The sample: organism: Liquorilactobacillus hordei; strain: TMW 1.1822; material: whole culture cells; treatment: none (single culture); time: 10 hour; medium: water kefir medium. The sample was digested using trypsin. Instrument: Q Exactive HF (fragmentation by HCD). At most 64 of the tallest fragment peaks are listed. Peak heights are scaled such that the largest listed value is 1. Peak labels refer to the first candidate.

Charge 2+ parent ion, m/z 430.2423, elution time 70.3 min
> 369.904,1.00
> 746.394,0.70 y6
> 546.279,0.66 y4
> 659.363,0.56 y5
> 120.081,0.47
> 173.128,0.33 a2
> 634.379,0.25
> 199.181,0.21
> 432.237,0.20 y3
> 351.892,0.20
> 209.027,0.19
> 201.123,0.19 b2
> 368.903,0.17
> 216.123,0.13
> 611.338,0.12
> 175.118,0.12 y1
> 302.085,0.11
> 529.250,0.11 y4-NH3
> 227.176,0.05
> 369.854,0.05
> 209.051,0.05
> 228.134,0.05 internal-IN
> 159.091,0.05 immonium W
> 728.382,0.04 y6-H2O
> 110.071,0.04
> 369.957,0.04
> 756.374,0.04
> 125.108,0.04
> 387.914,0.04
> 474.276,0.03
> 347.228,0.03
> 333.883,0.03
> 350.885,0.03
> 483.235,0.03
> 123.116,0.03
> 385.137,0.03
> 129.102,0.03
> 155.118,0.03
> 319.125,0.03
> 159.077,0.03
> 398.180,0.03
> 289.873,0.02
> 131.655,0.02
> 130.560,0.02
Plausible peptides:
- LSINWAR | 0.99
Modified residues: none | Molecular formula: C39H62N12O10 | Error: -1.3 ppm | Matched intensity: 46% | Bonds covered: 5 of 6 | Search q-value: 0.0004 | Observed mass: 858.470 Da | Residues whose order the peaks leave open: W5-A6